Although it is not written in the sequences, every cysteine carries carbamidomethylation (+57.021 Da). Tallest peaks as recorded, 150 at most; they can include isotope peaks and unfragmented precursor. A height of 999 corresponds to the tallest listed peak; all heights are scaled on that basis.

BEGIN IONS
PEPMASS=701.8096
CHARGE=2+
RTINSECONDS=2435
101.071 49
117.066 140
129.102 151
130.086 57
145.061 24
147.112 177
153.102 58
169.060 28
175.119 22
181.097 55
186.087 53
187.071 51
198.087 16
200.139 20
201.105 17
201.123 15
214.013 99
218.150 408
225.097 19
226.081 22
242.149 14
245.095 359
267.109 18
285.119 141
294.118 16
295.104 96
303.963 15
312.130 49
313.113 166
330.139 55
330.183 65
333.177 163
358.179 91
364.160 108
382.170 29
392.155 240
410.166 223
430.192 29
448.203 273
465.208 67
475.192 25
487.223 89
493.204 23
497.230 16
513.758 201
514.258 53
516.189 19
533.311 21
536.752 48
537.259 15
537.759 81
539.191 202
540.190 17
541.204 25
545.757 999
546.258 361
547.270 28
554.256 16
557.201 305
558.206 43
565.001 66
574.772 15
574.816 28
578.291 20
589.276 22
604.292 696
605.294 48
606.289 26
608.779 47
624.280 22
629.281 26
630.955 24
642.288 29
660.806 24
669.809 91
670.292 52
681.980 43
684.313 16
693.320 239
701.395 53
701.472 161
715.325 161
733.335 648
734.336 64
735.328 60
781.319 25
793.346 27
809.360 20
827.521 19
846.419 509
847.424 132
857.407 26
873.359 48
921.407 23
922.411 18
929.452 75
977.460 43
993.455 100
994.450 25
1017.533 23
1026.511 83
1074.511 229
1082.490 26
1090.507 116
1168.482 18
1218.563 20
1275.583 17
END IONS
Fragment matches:
545.757,y10(2+)
604.292,y6
733.335,y7
846.419,y8
218.150,y2
546.258,y10(2+)+i
245.095,internal PM(+15.99)
557.201,b6
448.203,y4
392.155,b5-H2O
410.166,b5
539.191,b6-H2O
513.758,y10-CH4SO(2+)
147.112,y1
313.113,b4
333.177,y3
715.325,y7-H2O
129.102,y1-H2O
285.119,a4
117.066,internal GS-CO
847.424,y8+i
1090.507,y10
993.455,y9
295.104,b4-H2O
669.809,precursor-CH4SO(2+)
358.179,internal PM(+15.99)I
487.223,internal PM(+15.99)IE
1026.511,y10-CH4SO
929.452,y9-CH4SO
734.336,y7+i
735.328,b8-CH4SO
130.086,y1-NH3
514.258,y10-CH4SO(2+)+i
670.292,b7
187.071,internal EG
101.071,Imm-Q
605.294,y6+i
536.752,y10-H2O(2+)
608.779,y12-H2O(2+)
558.206,b6+i
430.192,y4-H2O
642.288,a7
382.170,a5
169.060,b2
547.270,y5
606.289,b7-CH4SO
994.450,y9+i
781.319,b8-H2O
145.061,internal GS
493.204,b6-CH4SO
589.276,y11(2+)
226.081,b3
200.139,y2-H2O
540.190,b6-H2O+i
198.087,a3
497.230,y9(2+)
537.259,y10-H2O(2+)+i
201.123,y2-NH3
Assignment: (-17.03)-QGGSPM(+15.99)IEGVDDAK - high
PTMs: cyclisation to pyroglutamate on the N-terminus and oxidation on M6
Molecular formula: C57H91N15O24S
Precursor mass error: -2.5 ppm
Cleavages seen: 12 of 13
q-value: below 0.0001
From protein: Unconventional myosin-Va (Myo5a, Q99104)
Position in protein: 290-303
Organism: Mus musculus
Observed mass: 1401.605 Da

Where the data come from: Source species: Mus musculus. Sample conditions: material: brain lysate; extract: RNA pulldown eluate (biotin elution). Digestion: trypsin. Data were collected on Q Exactive HF.